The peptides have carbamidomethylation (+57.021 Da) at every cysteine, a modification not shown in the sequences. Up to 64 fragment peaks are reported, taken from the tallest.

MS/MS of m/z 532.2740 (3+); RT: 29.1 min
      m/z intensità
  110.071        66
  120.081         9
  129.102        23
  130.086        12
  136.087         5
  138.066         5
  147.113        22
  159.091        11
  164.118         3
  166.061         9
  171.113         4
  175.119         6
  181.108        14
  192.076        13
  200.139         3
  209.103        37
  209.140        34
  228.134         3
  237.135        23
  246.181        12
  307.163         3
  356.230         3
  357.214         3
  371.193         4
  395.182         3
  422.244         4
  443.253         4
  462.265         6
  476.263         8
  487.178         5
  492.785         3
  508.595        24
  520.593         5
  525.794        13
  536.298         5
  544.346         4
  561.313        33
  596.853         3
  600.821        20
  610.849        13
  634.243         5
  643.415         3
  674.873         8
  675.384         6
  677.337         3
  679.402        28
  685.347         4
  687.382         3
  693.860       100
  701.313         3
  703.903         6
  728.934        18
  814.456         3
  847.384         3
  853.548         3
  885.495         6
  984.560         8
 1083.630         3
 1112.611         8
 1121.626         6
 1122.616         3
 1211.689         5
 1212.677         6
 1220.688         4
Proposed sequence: AHWEVERAELQAR 99%
Modified residues: none | Monoisotopic mass: 1593.8012 Da | Error: -0.6 ppm | Explained intensity: 41% | Precursor neutral mass: 1593.800 Da | Order taken from the database: V5-E6, A8-A12
Fragment assignments: y(11)++ = 693.860, imm(H) = 110.071, b(2) = 209.103, y(12)+++ = 508.595, y(10)++ = 600.821, a(2) = 181.108, imm(W) = 159.091, y(1) = 175.119, y(9)++ = 536.298, internal-ELQ = 371.193, y(11)-NH3++ = 685.347, y(7)++ = 422.244, b(3) = 395.182, y(6) = 687.382

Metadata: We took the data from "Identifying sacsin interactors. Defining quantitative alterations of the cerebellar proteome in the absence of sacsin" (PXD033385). The study's record names Homo sapiens and Mus musculus. The study asks what sacsin, the protein lost in the neurodegenerative ataxia ARSACS, does in neurons. Endogenous sacsin was immunoprecipitated from SH-SY5Y cells differentiated into neurons, with SACS knockout cells as the negative control, to find its interactors. Label-free proteomics compared cerebella of 5-month-old Sacs knockout and wild-type mice (3 each, each injected twice). The sample: strain: C57BL/6; material: cerebellum; genotype: Sacs knockout; extract: whole tissue lysate (8 M urea); method: Orbitrap Exploris 480. The peptides come from proteins digested with trypsin. Ion dissociation was performed by HCD.